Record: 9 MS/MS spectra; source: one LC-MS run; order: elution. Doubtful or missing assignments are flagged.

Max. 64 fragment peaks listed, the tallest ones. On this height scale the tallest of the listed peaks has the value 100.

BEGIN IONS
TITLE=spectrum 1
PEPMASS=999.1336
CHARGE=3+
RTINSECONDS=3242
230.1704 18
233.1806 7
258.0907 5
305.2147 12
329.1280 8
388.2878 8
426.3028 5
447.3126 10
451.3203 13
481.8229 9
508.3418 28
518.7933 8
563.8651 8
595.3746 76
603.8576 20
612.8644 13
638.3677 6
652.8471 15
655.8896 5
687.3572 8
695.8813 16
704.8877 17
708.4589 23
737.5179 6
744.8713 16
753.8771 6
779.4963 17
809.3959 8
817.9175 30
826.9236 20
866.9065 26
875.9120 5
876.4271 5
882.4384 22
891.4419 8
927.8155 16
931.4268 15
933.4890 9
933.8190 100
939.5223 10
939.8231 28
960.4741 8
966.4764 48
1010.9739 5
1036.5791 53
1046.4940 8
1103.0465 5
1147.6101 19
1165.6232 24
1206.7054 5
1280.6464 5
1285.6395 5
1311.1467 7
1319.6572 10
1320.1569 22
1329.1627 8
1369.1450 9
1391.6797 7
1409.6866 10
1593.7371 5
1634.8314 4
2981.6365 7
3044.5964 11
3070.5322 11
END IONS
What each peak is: 451.3203 [y1]; 508.3418 [y2]; 595.3746 [y3]; 708.4589 [y4]; 779.4963 [y5]; 939.5223 [y6]; 1036.5791 [y7]; 518.7933 [y7++]; 1165.6232 [y8]; 1280.6464 [y9]; 1409.6866 [y10]; 737.5179 [b1]; 447.3126 [b2++]; 652.8471 [b5++]; 1147.6101 [y8-H2O]; 1391.6797 [y10-H2O]; 1593.7371 [y12-H3PO4]; 481.8229 [b3-H3PO4++]; 1206.7054 [b5-H3PO4]; 603.8576 [b5-H3PO4++]; 687.3572 [b6-H3PO4++]; 744.8713 [b7-H3PO4++]; 809.3959 [b8-H3PO4++]; 866.9065 [b9-H3PO4++]; 931.4268 [b10-H3PO4++]; 966.4764 [precursor-H3PO4+++]; 258.0907 [internal PC(cam)]; 329.1280 [internal PC(cam)A]; 305.2147 [whole tag]
Peptide: (tmtpro)-K(tmtpro)RS(ph)EDS(ph)DEDEPC(cam)AISGK(tmtpro)
Chance of being right: 99%

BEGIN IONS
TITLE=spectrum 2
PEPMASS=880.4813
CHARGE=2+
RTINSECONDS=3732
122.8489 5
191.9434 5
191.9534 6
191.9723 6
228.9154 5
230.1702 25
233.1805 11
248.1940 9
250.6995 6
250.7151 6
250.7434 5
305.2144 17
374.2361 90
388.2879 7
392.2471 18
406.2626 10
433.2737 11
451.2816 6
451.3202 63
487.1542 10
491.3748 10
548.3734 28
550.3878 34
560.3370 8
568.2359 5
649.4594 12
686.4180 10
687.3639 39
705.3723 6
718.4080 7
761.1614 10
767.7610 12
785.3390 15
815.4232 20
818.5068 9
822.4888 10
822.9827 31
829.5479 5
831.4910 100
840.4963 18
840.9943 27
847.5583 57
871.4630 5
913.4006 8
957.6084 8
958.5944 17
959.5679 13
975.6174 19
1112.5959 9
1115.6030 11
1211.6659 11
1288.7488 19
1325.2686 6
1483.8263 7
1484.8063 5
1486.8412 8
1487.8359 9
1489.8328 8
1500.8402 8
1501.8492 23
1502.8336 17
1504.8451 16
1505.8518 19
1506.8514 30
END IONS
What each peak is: 451.3202 [y1]; 550.3878 [y2]; 649.4594 [y3]; 847.5583 [y5]; 975.6174 [y6]; 1288.7488 [y9]; 785.3390 [b4]; 913.4006 [b5]; 829.5479 [y5-H2O]; 957.6084 [y6-H2O]; 958.5944 [y6-NH3]; 687.3639 [b4-H3PO4]; 815.4232 [b5-H3PO4]; 1112.5959 [b8-H3PO4]; 1211.6659 [b9-H3PO4]; 831.4910 [precursor-H3PO4++]; 305.2144 [whole tag]
Peptide: (tmtpro)-S(ph)PTDQPTVVK(tmtpro)
Chance of being right: 95%

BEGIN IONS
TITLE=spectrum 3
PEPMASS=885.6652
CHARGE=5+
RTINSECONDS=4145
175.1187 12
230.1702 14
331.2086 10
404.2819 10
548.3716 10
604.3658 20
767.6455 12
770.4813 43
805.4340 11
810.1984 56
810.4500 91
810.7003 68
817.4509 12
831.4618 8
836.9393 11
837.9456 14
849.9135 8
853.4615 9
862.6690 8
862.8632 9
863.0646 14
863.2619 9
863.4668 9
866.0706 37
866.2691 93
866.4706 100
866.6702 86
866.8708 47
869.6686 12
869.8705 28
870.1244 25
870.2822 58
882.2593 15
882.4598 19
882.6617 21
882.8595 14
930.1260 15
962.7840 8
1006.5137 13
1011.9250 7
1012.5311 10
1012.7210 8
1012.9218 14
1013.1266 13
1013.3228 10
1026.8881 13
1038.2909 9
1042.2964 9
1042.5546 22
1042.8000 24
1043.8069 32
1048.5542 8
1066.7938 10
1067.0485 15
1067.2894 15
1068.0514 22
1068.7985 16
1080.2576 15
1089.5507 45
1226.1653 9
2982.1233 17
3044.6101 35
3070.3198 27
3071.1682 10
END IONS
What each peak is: 175.1187 [y1]; 331.2086 [y3]; 770.4813 [y11++]; 604.3658 [y13+++]; 817.4509 [y19+++]; 404.2819 [b1]; 805.4340 [b5]; 1006.5137 [b7]; 1089.5507 [b8-H3PO4]; 866.0706 [precursor-H3PO4^5]; 882.2593 [precursor-NH3^5]; 866.2691 [precursor-H3PO4^5 isotope]; 866.4706 [precursor-H3PO4^5 2nd isotope]; 866.6702 [precursor-H3PO4^5 3rd isotope]; 882.4598 [precursor-NH3^5 isotope]; 882.6617 [precursor-NH3^5 2nd isotope]; 882.8595 [precursor-NH3^5 3rd isotope]
Peptide: (tmtpro)-VSNAESNT(ph)PK(tmtpro)EEPSNPEDRDPQVLLK(tmtpro)PEGVR
Chance of being right: 60%
Close rivals: (tmtpro)-VSNAESNTPK(tmtpro)EEPS(ph)NPEDRDPQVLLK(tmtpro)PEGVR [15%]; (tmtpro)-VSNAES(ph)NTPK(tmtpro)EEPSNPEDRDPQVLLK(tmtpro)PEGVR [10%]
The peaks do not settle the modification site.

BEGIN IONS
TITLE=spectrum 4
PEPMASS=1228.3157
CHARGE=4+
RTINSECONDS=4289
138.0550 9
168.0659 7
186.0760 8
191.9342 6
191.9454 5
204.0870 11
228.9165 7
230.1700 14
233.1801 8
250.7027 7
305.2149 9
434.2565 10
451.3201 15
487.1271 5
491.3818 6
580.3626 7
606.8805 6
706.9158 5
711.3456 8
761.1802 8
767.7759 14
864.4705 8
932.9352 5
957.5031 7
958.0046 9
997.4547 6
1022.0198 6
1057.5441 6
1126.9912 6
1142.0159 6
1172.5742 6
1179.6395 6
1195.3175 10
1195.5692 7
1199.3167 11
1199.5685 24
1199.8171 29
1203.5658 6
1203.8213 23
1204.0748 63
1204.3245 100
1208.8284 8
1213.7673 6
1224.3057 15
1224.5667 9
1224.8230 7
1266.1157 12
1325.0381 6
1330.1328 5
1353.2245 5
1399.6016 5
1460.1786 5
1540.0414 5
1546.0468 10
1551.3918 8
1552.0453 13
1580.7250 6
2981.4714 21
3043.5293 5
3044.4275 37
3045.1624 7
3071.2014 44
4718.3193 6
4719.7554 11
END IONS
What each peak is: 451.3201 [y1]; 580.3626 [y2]; 606.8805 [y5++]; 706.9158 [y7++]; 864.4705 [y10++]; 957.5031 [y12++]; 1022.0198 [y13++]; 1057.5441 [y14++]; 1172.5742 [y16++]; 1330.1328 [y19++]; 434.2565 [b1]; 711.3456 [b7++]; 932.9352 [b11++]; 997.4547 [b12++]; 1142.0159 [b15-H3PO4++]; 1203.8213 [precursor-H3PO4++++]; 305.2149 [whole tag]; 958.0046 [y12++ isotope]; 1204.0748 [precursor-H3PO4++++ isotope]; 1204.3245 [precursor-H3PO4++++ 2nd isotope]
Peptide: (tmtpro)-EGS(ph)SEK(tmtpro)DEGEQEEEEGETEAEGEGEEAEAK(tmtpro)EEK(tmtpro)
Chance of being right: 55%
Close rivals: (tmtpro)-EGSS(ph)EK(tmtpro)DEGEQEEEEGETEAEGEGEEAEAK(tmtpro)EEK(tmtpro) [35%]
The peaks do not settle the modification site.

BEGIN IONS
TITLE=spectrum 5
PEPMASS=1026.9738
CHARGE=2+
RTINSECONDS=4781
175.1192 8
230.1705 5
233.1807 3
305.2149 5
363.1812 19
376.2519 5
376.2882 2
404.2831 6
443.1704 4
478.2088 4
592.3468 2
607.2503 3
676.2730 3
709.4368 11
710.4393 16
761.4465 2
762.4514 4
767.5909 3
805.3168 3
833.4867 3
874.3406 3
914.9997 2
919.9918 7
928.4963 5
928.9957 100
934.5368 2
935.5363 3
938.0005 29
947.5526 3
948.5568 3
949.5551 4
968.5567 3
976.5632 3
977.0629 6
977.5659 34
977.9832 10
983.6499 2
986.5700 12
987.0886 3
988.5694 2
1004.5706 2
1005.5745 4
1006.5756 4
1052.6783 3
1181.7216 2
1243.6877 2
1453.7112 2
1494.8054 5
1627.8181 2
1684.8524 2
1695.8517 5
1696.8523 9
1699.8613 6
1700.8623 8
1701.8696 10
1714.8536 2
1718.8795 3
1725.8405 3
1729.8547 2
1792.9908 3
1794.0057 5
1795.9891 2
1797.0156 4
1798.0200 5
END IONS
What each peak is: 175.1192 [y1]; 363.1812 [y3]; 478.2088 [y4]; 607.2503 [y5]; 404.2831 [b1]; 983.6499 [b3]; 676.2730 [y6-H3PO4]; 805.3168 [y7-H3PO4]; 1052.6783 [b4-H3PO4]; 1181.7216 [b5-H3PO4]; 376.2882 [a1]; 977.9832 [precursor-H3PO4++]; 305.2149 [whole tag]
Peptide: (tmtpro)-VFK(tmtpro)S(ph)ES(ph)EDGMR
Chance of being right: 90%

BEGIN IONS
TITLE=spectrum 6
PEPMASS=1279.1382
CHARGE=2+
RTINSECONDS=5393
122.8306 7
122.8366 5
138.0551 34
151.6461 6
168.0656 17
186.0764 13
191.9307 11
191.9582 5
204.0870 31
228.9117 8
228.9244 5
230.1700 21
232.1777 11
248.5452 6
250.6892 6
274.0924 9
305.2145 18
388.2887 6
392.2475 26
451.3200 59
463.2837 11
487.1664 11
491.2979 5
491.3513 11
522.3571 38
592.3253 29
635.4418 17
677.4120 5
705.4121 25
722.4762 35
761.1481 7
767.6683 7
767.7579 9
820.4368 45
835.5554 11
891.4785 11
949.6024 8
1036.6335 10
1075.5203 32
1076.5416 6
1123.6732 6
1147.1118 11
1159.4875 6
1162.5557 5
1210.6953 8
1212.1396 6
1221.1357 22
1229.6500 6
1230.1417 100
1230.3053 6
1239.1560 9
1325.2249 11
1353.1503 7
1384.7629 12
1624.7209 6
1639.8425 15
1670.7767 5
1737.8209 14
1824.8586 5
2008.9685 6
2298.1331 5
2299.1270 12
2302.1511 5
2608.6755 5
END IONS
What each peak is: 451.3200 [y1]; 522.3571 [y2]; 635.4418 [y3]; 722.4762 [y4]; 835.5554 [y5]; 949.6024 [y6]; 1036.6335 [y7]; 1123.6732 [y8]; 1210.6953 [y9]; 1384.7629 [y11]; 1737.8209 [y14]; 392.2475 [b1]; 463.2837 [b2]; 592.3253 [b3]; 705.4121 [b4]; 820.4368 [b5]; 891.4785 [b6]; 1639.8425 [y14-H3PO4]; 1075.5203 [b8-H3PO4]; 1162.5557 [b9-H3PO4]; 1624.7209 [b14-H3PO4]; 1824.8586 [b16-H3PO4]; 2008.9685 [b18-H3PO4]; 677.4120 [a4]; 1230.1417 [precursor-H3PO4++]; 305.2145 [whole tag]
Peptide: (tmtpro)-SAELDAS(ph)DSSSSSNLSLAK(tmtpro)
Chance of being right: 98%

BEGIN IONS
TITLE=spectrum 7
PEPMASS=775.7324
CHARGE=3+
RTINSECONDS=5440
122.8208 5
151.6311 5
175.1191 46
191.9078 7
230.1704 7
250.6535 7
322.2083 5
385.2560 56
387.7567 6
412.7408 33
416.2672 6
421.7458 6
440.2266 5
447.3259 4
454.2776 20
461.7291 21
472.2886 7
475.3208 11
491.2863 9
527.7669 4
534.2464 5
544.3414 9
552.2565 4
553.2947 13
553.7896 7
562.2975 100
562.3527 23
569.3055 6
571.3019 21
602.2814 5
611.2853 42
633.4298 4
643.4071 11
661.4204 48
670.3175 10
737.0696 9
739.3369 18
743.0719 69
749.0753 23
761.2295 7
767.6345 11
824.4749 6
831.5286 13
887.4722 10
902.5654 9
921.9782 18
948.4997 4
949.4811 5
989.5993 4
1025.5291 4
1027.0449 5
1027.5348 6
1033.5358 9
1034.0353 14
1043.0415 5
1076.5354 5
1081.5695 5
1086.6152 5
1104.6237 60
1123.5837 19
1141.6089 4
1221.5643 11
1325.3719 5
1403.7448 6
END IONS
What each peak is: 175.1191 [y1]; 385.2560 [y3]; 552.2565 [y4]; 461.7291 [y7++]; 1221.5643 [y10]; 611.2853 [y10++]; 475.3208 [b2]; 562.3527 [b3]; 661.4204 [b4]; 831.5286 [b6]; 902.5654 [b7]; 989.5993 [b8]; 1104.6237 [b9]; 1403.7448 [b12]; 887.4722 [b15++]; 454.2776 [y4-H3PO4]; 534.2464 [y4-H2O]; 569.3055 [y5-H3PO4]; 824.4749 [y7-H3PO4]; 412.7408 [y7-H3PO4++]; 1123.5837 [y10-H3PO4]; 562.2975 [y10-H3PO4++]; 602.2814 [y10-H2O++]; 544.3414 [b3-H2O]; 643.4071 [b4-H2O]; 1086.6152 [b9-H2O]; 921.9782 [b16-H3PO4++]; 1027.0449 [b18-H3PO4++]; 447.3259 [a2]; 633.4298 [a4]; 743.0719 [precursor-H3PO4+++]; 670.3175 [internal PSDVRD]
Peptide: (tmtpro)-GLSVLGASDPSDVRDS(ph)PLR
Chance of being right: 99%

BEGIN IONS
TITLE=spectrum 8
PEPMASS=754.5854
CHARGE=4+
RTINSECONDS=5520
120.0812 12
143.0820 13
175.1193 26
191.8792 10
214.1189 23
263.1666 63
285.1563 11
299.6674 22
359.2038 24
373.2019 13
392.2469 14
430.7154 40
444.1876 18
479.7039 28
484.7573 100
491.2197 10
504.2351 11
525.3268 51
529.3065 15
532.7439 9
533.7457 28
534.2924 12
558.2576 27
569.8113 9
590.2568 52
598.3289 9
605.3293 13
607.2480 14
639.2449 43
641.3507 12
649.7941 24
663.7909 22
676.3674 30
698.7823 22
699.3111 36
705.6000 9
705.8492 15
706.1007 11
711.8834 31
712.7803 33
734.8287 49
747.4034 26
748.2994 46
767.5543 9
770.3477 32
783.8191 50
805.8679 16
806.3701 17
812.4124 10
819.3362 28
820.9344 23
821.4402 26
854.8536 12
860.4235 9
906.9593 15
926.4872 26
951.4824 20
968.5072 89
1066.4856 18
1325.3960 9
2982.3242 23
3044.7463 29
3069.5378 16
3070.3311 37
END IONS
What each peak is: 175.1193 [y1]; 525.3268 [y4]; 263.1666 [y4++]; 1066.4856 [y9]; 533.7457 [y9++]; 392.2469 [b1]; 529.3065 [b2]; 479.7039 [b5++]; 639.2449 [b8++]; 712.7803 [b9++]; 748.2994 [b10++]; 783.8191 [b11++]; 819.3362 [b12++]; 854.8536 [b13++]; 968.5072 [y9-H3PO4]; 484.7573 [y9-H3PO4++]; 534.2924 [y10-H3PO4++]; 569.8113 [y11-H3PO4++]; 605.3293 [y12-H3PO4++]; 676.3674 [y14-H3PO4++]; 711.8834 [y15-H3PO4++]; 747.4034 [y16-H3PO4++]; 820.9344 [y17-H3PO4++]; 906.9593 [y19-H3PO4++]; 598.3289 [b3-H3PO4]; 299.6674 [b3-H3PO4++]; 373.2019 [b4-H3PO4++]; 860.4235 [b5-H3PO4]; 430.7154 [b5-H3PO4++]; 504.2351 [b6-H3PO4++]; 532.7439 [b7-H3PO4++]; 590.2568 [b8-H3PO4++]; 663.7909 [b9-H3PO4++]; 699.3111 [b10-H3PO4++]; 734.8287 [b11-H3PO4++]; 770.3477 [b12-H3PO4++]; 805.8679 [b13-H3PO4++]; 143.0820 [internal AA]; 214.1189 [internal AAA]; 285.1563 [internal AAAA]; 120.0812 [F immonium]; 806.3701 [b13-H3PO4++ isotope]; 821.4402 [y17-H3PO4++ isotope]
Peptide: (tmtpro)-SHS(ph)FDM(ox)GDFAAAAAAVPGGYS(ph)PPRR
Chance of being right: 98%

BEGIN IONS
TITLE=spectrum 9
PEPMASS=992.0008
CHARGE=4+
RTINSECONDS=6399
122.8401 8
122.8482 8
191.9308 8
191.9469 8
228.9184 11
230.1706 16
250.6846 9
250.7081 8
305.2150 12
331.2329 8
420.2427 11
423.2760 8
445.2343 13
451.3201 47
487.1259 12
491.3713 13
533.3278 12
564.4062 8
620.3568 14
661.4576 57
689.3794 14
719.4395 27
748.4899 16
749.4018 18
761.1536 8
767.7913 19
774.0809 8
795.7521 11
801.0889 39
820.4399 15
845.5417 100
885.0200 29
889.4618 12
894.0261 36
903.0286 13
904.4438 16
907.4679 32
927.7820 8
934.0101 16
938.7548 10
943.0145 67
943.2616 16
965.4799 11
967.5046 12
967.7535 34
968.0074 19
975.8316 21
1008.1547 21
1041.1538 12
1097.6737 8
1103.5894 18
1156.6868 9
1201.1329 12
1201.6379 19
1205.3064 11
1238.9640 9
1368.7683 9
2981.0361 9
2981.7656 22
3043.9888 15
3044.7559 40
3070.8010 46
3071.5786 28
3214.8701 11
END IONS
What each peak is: 451.3201 [y1]; 564.4062 [y2]; 661.4576 [y3]; 331.2329 [y3++]; 748.4899 [y4]; 845.5417 [y5]; 423.2760 [y5++]; 420.2427 [b1]; 620.3568 [b3]; 749.4018 [b4]; 820.4399 [b5]; 907.4679 [b6]; 1103.5894 [b8]; 904.4438 [b19+++]; 1156.6868 [y8-H3PO4]; 1368.7683 [y10-H3PO4]; 889.4618 [b6-H2O]; 1201.1329 [b17-H3PO4++]; 967.5046 [precursor-H3PO4++++]; 305.2150 [whole tag]; 967.7535 [precursor-H3PO4++++ isotope]; 968.0074 [precursor-H3PO4++++ 2nd isotope]; 1201.6379 [b17-H3PO4++ isotope]
Peptide: (tmtpro)-DSLEASPVLEDNSSHK(tmtpro)T(ph)PDS(ph)LEPSPLK(tmtpro)
Chance of being right: 40%
Close rivals: (tmtpro)-DSLEASPVLEDNSS(ph)HK(tmtpro)TPDS(ph)LEPSPLK(tmtpro) [25%]; (tmtpro)-DSLEASPVLEDNS(ph)SHK(tmtpro)TPDS(ph)LEPSPLK(tmtpro) [25%]
The peaks do not settle the modification site.

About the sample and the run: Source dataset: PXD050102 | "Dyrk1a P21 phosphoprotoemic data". The sample was prepared from Mus musculus. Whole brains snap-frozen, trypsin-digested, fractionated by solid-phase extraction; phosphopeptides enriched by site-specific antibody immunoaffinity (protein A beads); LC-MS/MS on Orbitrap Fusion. The sample: material: whole brain; time: postnatal day 21; extract: phosphopeptide immunoaffinity enrichment. For digestion, trypsin was used. Data were collected with HCD fragmentation on Orbitrap Fusion.